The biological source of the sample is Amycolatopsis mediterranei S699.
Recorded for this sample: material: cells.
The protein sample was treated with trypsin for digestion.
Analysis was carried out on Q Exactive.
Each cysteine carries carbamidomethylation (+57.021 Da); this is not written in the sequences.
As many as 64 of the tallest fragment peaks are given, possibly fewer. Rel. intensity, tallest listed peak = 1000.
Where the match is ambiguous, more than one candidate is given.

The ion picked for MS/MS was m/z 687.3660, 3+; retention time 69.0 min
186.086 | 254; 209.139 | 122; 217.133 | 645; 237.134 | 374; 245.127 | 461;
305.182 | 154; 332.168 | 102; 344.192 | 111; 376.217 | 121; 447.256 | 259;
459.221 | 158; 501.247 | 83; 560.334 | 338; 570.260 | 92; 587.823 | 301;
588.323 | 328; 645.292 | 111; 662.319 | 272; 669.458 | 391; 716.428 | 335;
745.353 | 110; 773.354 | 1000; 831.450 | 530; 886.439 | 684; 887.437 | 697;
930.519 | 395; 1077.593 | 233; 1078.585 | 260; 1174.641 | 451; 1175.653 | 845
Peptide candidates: {"HVYTSGQLPFVDGVLAATGK": "confident, 99%"}
Modifications: none | Calculated monoisotopic mass: 2059.0738 Da | Mass error: +1.1 ppm | Explained intensity: 80% | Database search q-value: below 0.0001 | Observed mass: 2059.076 Da | Residues the ladder does not order: H1-V2, Y3-T4, S5-G6, G13-V14, T18-K20
Interpreted peaks: internal GQ (186.086); a2 (209.139); internal PF-CO (217.133); b2 (237.134); internal PF (245.127); y3 (305.182); y4 (376.217); y5 (447.256); internal PFVD (459.221); b4 (501.247); y6 (560.334); b5-H2O (570.260); y12++ (587.823); y12++ iso1 (588.323); b6 (645.292); y8 (716.428); b7 (773.354); y9 (831.450); b8 (886.439); b8 iso1 (887.437); y10 (930.519); y11 (1077.593); y12 (1174.641)